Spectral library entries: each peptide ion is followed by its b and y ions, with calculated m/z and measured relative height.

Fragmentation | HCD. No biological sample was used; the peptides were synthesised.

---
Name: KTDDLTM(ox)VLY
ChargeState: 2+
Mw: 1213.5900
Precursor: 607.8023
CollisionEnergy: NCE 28
mz_array: [182.081, 295.165, 411.189, 460.204, 460.723, 517.265, 573.288, 674.336, 821.371, 920.439, 1033.523]
intensity_array: [29.0, 22.0, 18.0, 1.0, 13.0, 2.0, 4.0, 5.0, 55.0, 100.0, 29.0]
ann: ["y1+", "y2+", "b7++", "b4+", "b8++", "b9++", "b5+", "b6+", "b7+", "b8+", "b9+"]

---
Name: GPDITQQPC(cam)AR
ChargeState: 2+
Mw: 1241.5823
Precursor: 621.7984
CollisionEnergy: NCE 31
mz_array: [155.081, 175.119, 246.156, 270.108, 383.193, 406.187, 484.240, 503.239, 593.288, 612.299, 631.298, 740.357, 759.357, 860.404, 973.488, 1088.515]
intensity_array: [9.0, 5.0, 2.0, 66.0, 8.0, 3.0, 6.0, 69.0, 5.0, 4.0, 31.0, 4.0, 41.0, 100.0, 17.0, 17.0]
ann: ["b2+", "y1+", "y2+", "b3+", "b4+", "y3+", "b5+", "y4+", "y10++", "b6+", "y5+", "b7+", "y6+", "y7+", "y8+", "y9+"]

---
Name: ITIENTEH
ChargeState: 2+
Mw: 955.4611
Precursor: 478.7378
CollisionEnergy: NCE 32
mz_array: [156.077, 215.139, 285.119, 371.672, 386.167, 500.210, 629.253, 742.337, 843.384]
intensity_array: [100.0, 48.0, 17.0, 5.0, 17.0, 33.0, 61.0, 67.0, 58.0]
ann: ["y1+", "b2+", "y2+", "y6++", "y3+", "y4+", "y5+", "y6+", "y7+"]

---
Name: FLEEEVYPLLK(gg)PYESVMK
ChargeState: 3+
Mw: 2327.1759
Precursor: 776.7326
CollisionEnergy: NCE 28
mz_array: [147.113, 261.160, 390.202, 427.210, 464.254, 548.279, 593.296, 604.821, 709.889, 747.356, 791.421, 840.955, 853.412, 905.476, 910.419, 969.998, 1034.519, 1095.550, 1120.556, 1208.634, 1418.771, 1581.834]
intensity_array: [11.0, 35.0, 8.0, 10.0, 6.0, 18.0, 4.0, 8.0, 60.0, 12.0, 35.0, 6.0, 100.0, 9.0, 11.0, 13.0, 32.0, 30.0, 6.0, 13.0, 37.0, 8.0]
ann: ["y1+", "b2+", "b3+", "y7++", "y4+", "y8++", "y5+", "y9++", "y11++", "b6+", "y12++", "y13++", "y7+", "y14++", "b7+", "y15++", "y16++", "y8+", "b9+", "y9+", "y11+", "y12+"]

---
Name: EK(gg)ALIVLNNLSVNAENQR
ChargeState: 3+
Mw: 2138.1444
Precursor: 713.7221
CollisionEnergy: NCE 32
mz_array: [175.119, 303.178, 372.188, 384.734, 417.220, 443.225, 498.298, 555.319, 556.309, 617.300, 655.377, 669.393, 731.343, 768.461, 830.411, 881.545, 917.444, 995.588, 1030.528, 1109.631, 1144.571, 1258.613]
intensity_array: [6.0, 3.0, 4.0, 1.0, 13.0, 4.0, 2.0, 6.0, 5.0, 18.0, 2.0, 12.0, 59.0, 26.0, 38.0, 14.0, 100.0, 5.0, 13.0, 6.0, 7.0, 6.0]
ann: ["y1+", "y2+", "b2+", "b6++", "y3+", "b3+", "b8++", "b9++", "b4+", "y5+", "b11++", "b5+", "y6+", "b6+", "y7+", "b7+", "y8+", "b8+", "y9+", "b9+", "y10+", "y11+"]